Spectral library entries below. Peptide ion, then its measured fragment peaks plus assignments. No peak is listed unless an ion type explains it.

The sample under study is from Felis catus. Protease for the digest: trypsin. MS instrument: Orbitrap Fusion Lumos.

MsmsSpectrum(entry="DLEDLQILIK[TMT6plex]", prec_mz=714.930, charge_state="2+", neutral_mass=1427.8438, peakList=[(101.0707,0.08,"imm(Q)"),(102.0547,0.08,"imm(E)"),(201.1228,0.52,"a2"),(214.1550,0.05,"int. LQ-CO"),(229.1177,0.44,"b2"),(230.1696,0.46,"whole tag"),(242.1494,0.09,"int. LQ"),(245.0761,0.11,"int. ED"),(340.1501,0.09,"b3-H2O"),(355.2339,0.06,"int. LQI"),(357.1758,0.07,"int. DLQ"),(358.1601,0.21,"b3"),(376.2752,0.96,"y1"),(455.1759,0.08,"b4-H2O"),(471.2461,0.05,"int. LEDL"),(473.1871,0.27,"b4"),(489.3594,0.67,"y2"),(558.2769,0.08,"a5"),(586.2721,0.08,"b5"),(602.4428,1.00,"y3"),(826.5604,0.12,"y5-NH3"),(843.5843,0.35,"y5"),(956.6617,0.07,"y6"),(1071.6991,0.07,"y7")])
Conf.: firm, 99%

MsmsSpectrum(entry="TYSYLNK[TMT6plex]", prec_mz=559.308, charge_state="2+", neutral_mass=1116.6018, peakList=[(136.0751,0.22,"imm(Y)"),(223.1069,0.22,"int. YS-CO"),(230.1694,0.30,"whole tag"),(233.0911,0.02,"int. YS-H2O"),(237.1225,1.00,"a2"),(249.1589,0.05,"int. YL-CO"),(251.1018,0.13,"int. YS"),(265.1175,0.27,"b2"),(277.1534,0.02,"int. YL"),(334.1388,0.24,"b3-H2O"),(352.1492,0.13,"b3"),(364.1862,0.01,"int. SYL"),(376.2747,0.35,"y1"),(472.3083,0.02,"y2-H2O"),(473.2910,0.08,"y2-NH3"),(490.3171,0.83,"y2"),(497.2012,0.03,"b4-H2O"),(586.3742,0.05,"y3-NH3"),(603.4008,0.64,"y3"),(766.4631,0.30,"y4"),(835.4854,0.04,"y5-H2O"),(836.4678,0.04,"y5-NH3"),(853.4948,0.68,"y5")])
Conf.: firm, 99%

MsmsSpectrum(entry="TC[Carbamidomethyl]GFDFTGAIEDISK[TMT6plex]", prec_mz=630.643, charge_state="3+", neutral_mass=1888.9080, peakList=[(102.0544,0.04,"imm(E)"),(120.0801,0.10,"imm(F)"),(133.0422,0.02,"imm(C(cam))"),(201.1225,0.08,"int. IS"),(215.1380,0.03,"int. IE-CO"),(227.0652,0.03,"int. ED-H2O"),(230.1127,0.03,"int. TGA"),(230.1693,0.15,"whole tag"),(243.1331,0.04,"int. IE"),(245.0758,0.03,"int. ED"),(262.0848,0.06,"b2"),(319.1062,0.03,"b3"),(358.1603,0.05,"int. IED"),(365.1265,0.03,"int. C[Carbamidomethyl]GF"),(376.2747,0.33,"y1"),(438.1793,0.02,"a4"),(445.2956,0.02,"y2-H2O"),(463.3064,1.00,"y2"),(466.1748,0.02,"b4"),(480.1530,0.05,"int. C[Carbamidomethyl]GFD"),(563.1906,0.04,"b5-H2O"),(576.3903,0.19,"y3"),(581.2010,0.08,"b5"),(691.4167,0.28,"y4"),(710.2581,0.04,"b6-H2O"),(728.2697,0.03,"b6"),(802.4490,0.05,"y5-H2O"),(811.3060,0.02,"b7-H2O"),(820.4589,0.20,"y5"),(868.3266,0.07,"b8-H2O"),(886.3375,0.06,"b8"),(933.5416,0.03,"y6"),(939.3638,0.09,"b9-H2O"),(957.3734,0.08,"b9")])
Conf.: firm, 99%

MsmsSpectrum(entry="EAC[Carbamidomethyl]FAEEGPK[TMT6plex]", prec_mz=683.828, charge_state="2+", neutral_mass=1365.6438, peakList=[(120.0804,0.13,"imm(F)"),(133.0424,0.41,"imm(C(cam))"),(201.0865,0.12,"b2"),(230.1697,0.47,"whole tag"),(343.1068,0.38,"b3-H2O"),(361.1167,0.18,"b3"),(376.2755,0.39,"y1"),(379.1425,0.25,"int. AC[Carbamidomethyl]F"),(473.3282,0.66,"y2"),(490.1742,0.22,"b4-H2O"),(508.1817,0.14,"b4"),(530.3502,1.00,"y3"),(641.3830,0.18,"y4-H2O"),(659.3920,0.76,"y4"),(770.4257,0.18,"y5-H2O"),(788.4341,0.54,"y5"),(859.4727,0.75,"y6"),(1006.5333,0.22,"y7")])
Conf.: firm, 99%